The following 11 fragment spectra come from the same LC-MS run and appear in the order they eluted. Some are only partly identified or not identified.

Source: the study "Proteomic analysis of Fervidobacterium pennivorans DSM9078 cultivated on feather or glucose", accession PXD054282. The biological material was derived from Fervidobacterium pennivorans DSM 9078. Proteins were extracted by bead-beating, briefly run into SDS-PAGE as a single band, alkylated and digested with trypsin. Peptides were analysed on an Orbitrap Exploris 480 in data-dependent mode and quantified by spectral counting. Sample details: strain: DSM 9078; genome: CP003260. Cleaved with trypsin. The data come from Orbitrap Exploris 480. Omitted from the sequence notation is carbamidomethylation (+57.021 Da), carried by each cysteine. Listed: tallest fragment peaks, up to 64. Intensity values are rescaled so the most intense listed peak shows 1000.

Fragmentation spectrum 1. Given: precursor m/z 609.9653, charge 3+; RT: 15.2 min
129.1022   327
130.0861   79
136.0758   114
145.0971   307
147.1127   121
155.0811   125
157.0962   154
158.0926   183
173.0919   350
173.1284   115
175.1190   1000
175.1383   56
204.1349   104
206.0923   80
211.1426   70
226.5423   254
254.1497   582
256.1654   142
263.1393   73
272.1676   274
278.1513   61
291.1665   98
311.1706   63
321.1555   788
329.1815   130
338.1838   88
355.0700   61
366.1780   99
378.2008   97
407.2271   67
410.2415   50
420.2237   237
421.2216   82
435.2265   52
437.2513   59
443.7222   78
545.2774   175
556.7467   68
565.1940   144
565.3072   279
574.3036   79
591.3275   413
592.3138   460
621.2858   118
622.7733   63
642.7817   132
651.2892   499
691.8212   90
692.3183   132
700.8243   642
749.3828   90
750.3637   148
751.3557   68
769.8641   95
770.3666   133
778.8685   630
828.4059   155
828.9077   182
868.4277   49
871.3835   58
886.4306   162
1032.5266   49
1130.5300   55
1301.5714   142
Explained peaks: y(1) +K = 147.1127; y(2) +G = 204.1349; y(3) +S = 291.1665; y(4) +S = 378.2008; y(6) +NE = 621.2858; y(7) +K = 749.3828; y(8) +H = 886.4306; y(8)^2 = 443.7222; y(11)^2 +NED = 622.7733; y(12) +G = 1301.5714; y(12)^2 = 651.2892; y(13)^2 +V = 700.8243; y(14)^2 +V = 750.3637; y(15)^2 +G = 778.8685; y(16)^2 +V = 828.4059; b(2) +AT = 173.0919; b(4) +VG = 329.1815; y(1)-H2O = 129.1022; y(1)-NH3 = 130.0861; y(8)-H2O = 868.4277; y(10)-H2O^2 = 556.7467; y(12)-NH3^2 = 642.7817; y(13)-H2O^2 = 691.8212; y(15)-H2O^2 = 769.8641; b(2)-H2O = 155.0811; b(3)-H2O = 254.1497; b(4)-H2O = 311.1706; b(5)-H2O = 410.2415; a(2) = 145.0971; internal VG = 157.0962; internal VGV = 256.1654; y(13)-H2O^2 iso1 = 692.3183; y(15)-H2O^2 iso1 = 770.3666; y(16)^2 iso1 = 828.9077
Top candidate: ATVGVVGNEDHKNESSGK
Est. probability: 99%
Other candidates: nothing close
Intensity explained: 53% | Protein's organism: Fervidobacterium pennivorans | Termini: one end was not made by the enzyme

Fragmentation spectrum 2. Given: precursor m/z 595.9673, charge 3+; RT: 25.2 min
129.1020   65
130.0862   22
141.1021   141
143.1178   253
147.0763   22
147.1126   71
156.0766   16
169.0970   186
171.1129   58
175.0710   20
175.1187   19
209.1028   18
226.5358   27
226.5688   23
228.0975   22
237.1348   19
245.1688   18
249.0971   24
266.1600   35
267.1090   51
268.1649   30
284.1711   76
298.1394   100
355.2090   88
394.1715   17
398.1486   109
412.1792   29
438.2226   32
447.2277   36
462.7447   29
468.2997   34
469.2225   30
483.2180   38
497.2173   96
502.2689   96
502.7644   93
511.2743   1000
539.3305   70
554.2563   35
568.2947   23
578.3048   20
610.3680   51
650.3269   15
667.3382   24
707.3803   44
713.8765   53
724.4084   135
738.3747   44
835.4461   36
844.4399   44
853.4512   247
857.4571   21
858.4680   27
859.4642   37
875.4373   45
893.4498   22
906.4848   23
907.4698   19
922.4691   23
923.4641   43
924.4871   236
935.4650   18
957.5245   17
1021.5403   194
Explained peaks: y(1) +R = 175.1187; y(7) = 707.3803; y(8) +H = 844.4399; y(9) +I = 957.5245; y(13)^2 = 713.8765; b(2) +SS = 175.0710; b(3)-H2O = 228.0975; a(2) = 147.0763; prec^2 = 893.4498
Top candidate: SSANPDEKIHGTGFVAR
Est. probability: 90%
Other candidates: nothing close
Intensity explained: 6% | Protein's organism: Fervidobacterium pennivorans | Termini: one end was not made by the enzyme

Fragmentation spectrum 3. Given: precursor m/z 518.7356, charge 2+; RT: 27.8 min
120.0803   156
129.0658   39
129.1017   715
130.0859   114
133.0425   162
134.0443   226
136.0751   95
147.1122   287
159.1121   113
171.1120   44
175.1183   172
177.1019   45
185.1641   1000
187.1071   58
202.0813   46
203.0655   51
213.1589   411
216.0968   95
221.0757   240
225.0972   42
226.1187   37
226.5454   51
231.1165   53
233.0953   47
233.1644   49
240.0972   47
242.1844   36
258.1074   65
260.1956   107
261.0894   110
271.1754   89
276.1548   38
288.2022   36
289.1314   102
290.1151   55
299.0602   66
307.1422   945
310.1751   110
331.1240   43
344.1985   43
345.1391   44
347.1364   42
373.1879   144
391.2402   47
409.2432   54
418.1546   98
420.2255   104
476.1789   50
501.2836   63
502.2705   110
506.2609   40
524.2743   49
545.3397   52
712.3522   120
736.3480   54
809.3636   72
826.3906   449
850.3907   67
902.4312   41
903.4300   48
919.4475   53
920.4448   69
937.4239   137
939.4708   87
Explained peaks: y(1) +D = 134.0443; y(2) +S = 221.0757; b(2) +VI = 213.1589; b(3) +M = 344.1985; y(2)-H2O = 203.0655; y(3)-H2O = 331.1240; a(2) = 185.1641; internal SQE = 345.1391; internal MSQ = 347.1364; internal MSQE = 476.1789
Top candidate: VIMSQEQSD
Est. probability: 95%
Other candidates: nothing close
Intensity explained: 26% | Protein's organism: Fervidobacterium pennivorans | Termini: one end was not made by the enzyme

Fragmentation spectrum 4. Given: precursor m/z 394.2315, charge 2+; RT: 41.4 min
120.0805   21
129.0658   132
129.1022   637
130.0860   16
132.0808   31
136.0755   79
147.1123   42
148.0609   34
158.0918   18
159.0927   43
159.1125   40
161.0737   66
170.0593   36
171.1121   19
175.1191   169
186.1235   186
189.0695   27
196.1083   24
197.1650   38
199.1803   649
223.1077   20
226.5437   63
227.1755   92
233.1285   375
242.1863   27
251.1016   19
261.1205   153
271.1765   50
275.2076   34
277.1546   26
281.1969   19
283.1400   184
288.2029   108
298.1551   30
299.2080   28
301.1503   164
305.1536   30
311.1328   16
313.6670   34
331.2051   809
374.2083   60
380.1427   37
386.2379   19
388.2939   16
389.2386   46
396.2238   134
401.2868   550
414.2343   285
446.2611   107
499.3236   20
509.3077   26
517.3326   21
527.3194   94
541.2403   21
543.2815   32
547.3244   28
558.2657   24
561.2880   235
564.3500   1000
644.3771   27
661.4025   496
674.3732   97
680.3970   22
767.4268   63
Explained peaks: y(1) +E = 148.0609; y(3) +KL = 389.2386; y(4) +G = 446.2611; y(5) +D = 561.2880; y(6) +L = 674.3732; b(2) +LL = 227.1755; b(5) +DGK = 527.3194; y(5)-H2O = 543.2815; b(5)-H2O = 509.3077; a(2) = 199.1803; a(5) = 499.3236
Top candidate: LLDGKLE
Est. probability: 90%
Other candidates: nothing close
Intensity explained: 18% | Protein's organism: Fervidobacterium pennivorans | Termini: one end was not made by the enzyme

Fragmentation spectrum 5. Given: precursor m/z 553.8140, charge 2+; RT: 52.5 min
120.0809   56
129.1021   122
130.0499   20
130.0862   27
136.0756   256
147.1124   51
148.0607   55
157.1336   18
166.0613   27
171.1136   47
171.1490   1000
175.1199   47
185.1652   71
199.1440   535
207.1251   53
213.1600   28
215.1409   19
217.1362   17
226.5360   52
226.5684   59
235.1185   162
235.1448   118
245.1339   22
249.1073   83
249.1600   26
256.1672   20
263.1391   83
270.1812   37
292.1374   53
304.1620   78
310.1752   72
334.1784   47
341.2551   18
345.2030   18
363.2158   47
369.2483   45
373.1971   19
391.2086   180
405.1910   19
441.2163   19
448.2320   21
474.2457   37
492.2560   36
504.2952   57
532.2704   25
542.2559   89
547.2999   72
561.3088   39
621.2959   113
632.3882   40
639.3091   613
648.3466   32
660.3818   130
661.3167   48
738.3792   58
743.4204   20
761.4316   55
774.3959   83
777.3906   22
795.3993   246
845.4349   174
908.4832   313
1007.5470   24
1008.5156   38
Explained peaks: y(1) +E = 148.0607; y(2) +T = 249.1073; y(4) +GV = 405.1910; y(5) +H = 542.2559; y(6) +P = 639.3091; y(7) +V = 738.3792; y(8) +G = 795.3993; y(9) +I = 908.4832; y(10) +V = 1007.5470; b(2) +VV = 199.1440; b(4) +IG = 369.2483; y(1)-H2O = 130.0499; y(6)-H2O = 621.2959; y(8)-H2O = 777.3906; a(2) = 171.1490; a(4) = 341.2551; internal IG = 171.1136; internal VI-CO = 185.1652; internal PH-CO = 207.1251; internal VI = 213.1600; internal PH = 235.1185; internal VIG = 270.1812; internal PHG = 292.1374; internal GVPH = 391.2086; internal PHGVT = 492.2560
Top candidate: VVIGVPHGVTE
Est. probability: 99%
Other candidates: nothing close
Intensity explained: 64% | Protein's organism: Fervidobacterium pennivorans | Termini: one end was not made by the enzyme

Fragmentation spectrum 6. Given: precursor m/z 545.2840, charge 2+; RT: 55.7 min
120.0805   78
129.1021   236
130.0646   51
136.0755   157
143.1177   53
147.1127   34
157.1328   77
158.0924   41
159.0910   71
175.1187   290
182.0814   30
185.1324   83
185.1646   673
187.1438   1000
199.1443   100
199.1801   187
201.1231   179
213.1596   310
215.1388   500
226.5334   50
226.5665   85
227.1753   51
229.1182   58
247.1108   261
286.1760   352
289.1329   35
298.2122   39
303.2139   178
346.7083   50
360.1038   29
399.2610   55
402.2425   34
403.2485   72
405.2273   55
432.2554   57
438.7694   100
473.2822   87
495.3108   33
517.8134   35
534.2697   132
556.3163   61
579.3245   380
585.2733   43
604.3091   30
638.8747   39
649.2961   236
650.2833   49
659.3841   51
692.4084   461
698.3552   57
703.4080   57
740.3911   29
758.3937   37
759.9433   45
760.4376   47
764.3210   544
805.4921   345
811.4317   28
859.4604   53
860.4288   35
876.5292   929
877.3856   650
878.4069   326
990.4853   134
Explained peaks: y(1) +R = 175.1187; y(3) +VM = 405.2273; y(4) +E = 534.2697; y(5) +D = 649.2961; y(6) +D = 764.3210; y(8) +LI = 990.4853; b(2) +VL = 213.1596; y(1)-NH3 = 158.0924; y(2)-NH3 = 289.1329; a(2) = 185.1646; internal DDE = 360.1038
Top candidate: VLIDDEVMR
Est. probability: 99%
Other candidates: nothing close
Intensity explained: 23% | Protein's organism: Fervidobacterium pennivorans | Termini: one end was not made by the enzyme

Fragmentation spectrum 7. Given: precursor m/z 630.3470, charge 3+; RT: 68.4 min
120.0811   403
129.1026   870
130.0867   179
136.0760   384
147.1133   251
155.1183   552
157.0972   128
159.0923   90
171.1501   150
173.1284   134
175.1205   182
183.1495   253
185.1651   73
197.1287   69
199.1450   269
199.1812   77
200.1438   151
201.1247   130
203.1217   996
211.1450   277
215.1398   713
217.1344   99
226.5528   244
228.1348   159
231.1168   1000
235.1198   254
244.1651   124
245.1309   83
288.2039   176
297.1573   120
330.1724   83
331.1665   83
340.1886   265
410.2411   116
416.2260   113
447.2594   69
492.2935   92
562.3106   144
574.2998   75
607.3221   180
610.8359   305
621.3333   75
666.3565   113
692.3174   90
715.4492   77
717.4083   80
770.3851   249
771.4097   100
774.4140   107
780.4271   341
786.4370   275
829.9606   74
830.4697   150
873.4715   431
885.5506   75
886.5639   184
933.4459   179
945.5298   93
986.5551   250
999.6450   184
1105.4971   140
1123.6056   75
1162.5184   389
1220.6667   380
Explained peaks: y(1) +K = 147.1133; y(4) +NSV = 447.2594; y(7) +PIE = 786.4370; y(8) +S = 873.4715; y(9) +L = 986.5551; y(10) +H = 1123.6056; y(10)^2 = 562.3106; y(11) +P = 1220.6667; y(11)^2 = 610.8359; y(14)^2 +PLE = 780.4271; y(15)^2 +V = 829.9606; b(2) +VM = 231.1168; y(1)-H2O = 129.1026; y(1)-NH3 = 130.0867; y(12)-H2O^2 = 666.3565; a(2) = 203.1217; internal PLE = 340.1886; internal PLEPH = 574.2998
Top candidate: VMVPLEPHLSPIENSVK
Est. probability: 99%
Other candidates: nothing close
Intensity explained: 43% | Protein's organism: Fervidobacterium pennivorans | Termini: one end was not made by the enzyme

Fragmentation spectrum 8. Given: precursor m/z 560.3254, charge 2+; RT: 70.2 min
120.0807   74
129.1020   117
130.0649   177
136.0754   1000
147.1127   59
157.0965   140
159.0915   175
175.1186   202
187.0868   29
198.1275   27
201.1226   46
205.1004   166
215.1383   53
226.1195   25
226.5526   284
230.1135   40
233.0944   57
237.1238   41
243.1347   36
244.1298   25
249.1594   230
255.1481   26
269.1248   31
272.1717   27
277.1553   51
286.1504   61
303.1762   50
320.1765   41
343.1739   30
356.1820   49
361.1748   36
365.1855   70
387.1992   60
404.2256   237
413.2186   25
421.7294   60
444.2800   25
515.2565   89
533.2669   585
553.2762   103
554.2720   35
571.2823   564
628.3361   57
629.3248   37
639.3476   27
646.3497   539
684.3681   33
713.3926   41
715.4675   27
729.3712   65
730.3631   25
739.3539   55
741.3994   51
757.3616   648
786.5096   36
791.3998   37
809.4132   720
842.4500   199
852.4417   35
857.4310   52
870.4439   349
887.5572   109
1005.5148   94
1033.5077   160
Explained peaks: y(1) +K = 147.1127; y(6) = 715.4675; y(7) +A = 786.5096; y(8) +T = 887.5572; y(8)^2 = 444.2800; b(2) +TM = 233.0944; y(1)-H2O = 129.1020; b(8)-H2O = 842.4500; b(8)-H2O^2 = 421.7294; a(2) = 205.1004
Top candidate: TMTALDKVIK
Est. probability: 30%
Other candidates: anything else (70%)

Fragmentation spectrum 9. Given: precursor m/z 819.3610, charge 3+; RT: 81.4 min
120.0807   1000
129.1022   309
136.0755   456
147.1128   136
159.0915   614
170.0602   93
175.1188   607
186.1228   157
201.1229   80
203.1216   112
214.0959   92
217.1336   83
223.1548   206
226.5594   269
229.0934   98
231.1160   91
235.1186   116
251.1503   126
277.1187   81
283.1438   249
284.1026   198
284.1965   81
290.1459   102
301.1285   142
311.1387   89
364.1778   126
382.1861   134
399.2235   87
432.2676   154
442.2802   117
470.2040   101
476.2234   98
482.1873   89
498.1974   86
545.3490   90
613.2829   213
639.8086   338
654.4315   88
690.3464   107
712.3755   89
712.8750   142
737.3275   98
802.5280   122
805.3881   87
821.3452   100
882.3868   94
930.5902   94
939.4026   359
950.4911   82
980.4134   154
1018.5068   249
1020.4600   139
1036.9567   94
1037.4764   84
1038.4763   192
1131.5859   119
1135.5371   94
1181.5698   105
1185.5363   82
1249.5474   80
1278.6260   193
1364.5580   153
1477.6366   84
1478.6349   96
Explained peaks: y(1) +K = 147.1128; y(5) = 690.3464; y(8) +SQD = 1020.4600; y(12) = 1478.6349; y(13)^2 +Y = 821.3452; b(2) +WN = 301.1285; y(1)-H2O = 129.1022; b(2)-NH3 = 284.1026; b(3)-H2O = 382.1861; b(4)-NH3 = 498.1974; imm. Y = 136.0755; imm. W = 159.0915
Top candidate: WNVDLWYIDN[Deamidated]DSQDEEREK isolated at M+1
Est. probability: 70%
Other candidates: WNVDLWYIDNDSQDEEREK isolated at M+2 (20%); anything else (10%)
Protein's organism: Fervidobacterium pennivorans

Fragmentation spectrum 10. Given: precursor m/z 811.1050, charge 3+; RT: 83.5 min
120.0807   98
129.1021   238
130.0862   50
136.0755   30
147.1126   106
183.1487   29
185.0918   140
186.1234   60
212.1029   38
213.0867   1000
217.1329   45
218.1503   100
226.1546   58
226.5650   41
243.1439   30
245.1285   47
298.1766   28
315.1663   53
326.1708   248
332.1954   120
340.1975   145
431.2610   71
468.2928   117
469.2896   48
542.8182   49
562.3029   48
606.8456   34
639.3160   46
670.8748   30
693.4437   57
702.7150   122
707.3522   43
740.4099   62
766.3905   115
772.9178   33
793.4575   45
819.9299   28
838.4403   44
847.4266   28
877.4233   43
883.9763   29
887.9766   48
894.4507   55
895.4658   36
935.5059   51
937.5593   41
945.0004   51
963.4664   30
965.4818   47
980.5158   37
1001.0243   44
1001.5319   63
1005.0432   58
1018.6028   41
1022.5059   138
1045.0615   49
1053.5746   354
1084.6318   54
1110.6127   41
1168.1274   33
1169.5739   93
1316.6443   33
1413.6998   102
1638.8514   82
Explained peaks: y(1) +K = 147.1126; y(2) +A = 218.1503; y(3) +N = 332.1954; y(4) +V = 431.2610; y(5) +M = 562.3029; y(7) +GF = 766.3905; y(8) +Q = 894.4507; y(9) +A = 965.4818; y(10) +G = 1022.5059; y(11) +F = 1169.5739; y(12) +F = 1316.6443; y(13) +P = 1413.6998; y(13)^2 = 707.3522; y(15) +PK = 1638.8514; y(15)^2 = 819.9299; y(16)^2 +K = 883.9763; y(19)^2 +GGK = 1005.0432; y(20)^2 +P = 1053.5746; y(20)^3 = 702.7150; y(21)^3 +L = 740.4099; b(2) +PD = 213.0867; b(3) +L = 326.1708; b(8) = 793.4575; b(10) +PK = 1018.6028; b(18)^2 = 935.5059; b(19)^2 +M = 1001.0243; y(1)-H2O = 129.1021; y(1)-NH3 = 130.0862; y(3)-NH3 = 315.1663; y(8)-NH3 = 877.4233; y(20)-NH3^2 = 1045.0615; a(2) = 185.0918; a(3) = 298.1766; internal GK = 186.1234; internal PGG = 212.1029; internal PF-CO = 217.1329; internal KP = 226.1546; internal GGK = 243.1439; internal PF = 245.1285; internal PGGK = 340.1975; internal PGGKK = 468.2928; imm. F = 120.0807; b(19)^2 iso1 = 1001.5319
Top candidate: PDLPGGKKPKPFFGAQGFMVNAK
Est. probability: 99%
Other candidates: nothing close
Intensity explained: 84% | Protein's organism: Fervidobacterium pennivorans | Termini: one end was not made by the enzyme

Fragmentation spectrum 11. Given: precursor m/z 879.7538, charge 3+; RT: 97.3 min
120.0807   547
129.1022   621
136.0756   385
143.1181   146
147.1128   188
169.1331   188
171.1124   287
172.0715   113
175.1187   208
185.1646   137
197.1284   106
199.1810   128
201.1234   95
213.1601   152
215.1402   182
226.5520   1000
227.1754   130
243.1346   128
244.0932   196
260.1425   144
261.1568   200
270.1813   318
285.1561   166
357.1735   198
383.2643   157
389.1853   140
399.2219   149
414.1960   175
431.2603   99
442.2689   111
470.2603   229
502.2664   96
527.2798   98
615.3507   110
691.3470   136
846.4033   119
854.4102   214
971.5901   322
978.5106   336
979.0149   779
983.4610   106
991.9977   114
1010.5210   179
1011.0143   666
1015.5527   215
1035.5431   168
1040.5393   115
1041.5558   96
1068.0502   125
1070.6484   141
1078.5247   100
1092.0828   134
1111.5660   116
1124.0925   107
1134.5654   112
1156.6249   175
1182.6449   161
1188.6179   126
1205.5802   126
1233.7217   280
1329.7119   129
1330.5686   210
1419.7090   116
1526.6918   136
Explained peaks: y(1) +K = 147.1128; y(2) +N = 261.1568; y(4) +AV = 431.2603; y(6) +ME = 691.3470; y(7) +Y = 854.4102; y(8) +E = 983.4610; y(11) +SEM = 1330.5686; y(13) +PV = 1526.6918; b(3) +AGD = 244.0932; b(4) +L = 357.1735; b(5) +I = 470.2603; b(11) = 1111.5660; y(1)-H2O = 129.1022; a(5) = 442.2689; imm. Y = 136.0756
Top candidate: AGDLIIGIDDQPVSEMEYMEAVNK
Est. probability: 90%
Other candidates: nothing close
Intensity explained: 24% | Protein's organism: Fervidobacterium pennivorans | Termini: one end was not made by the enzyme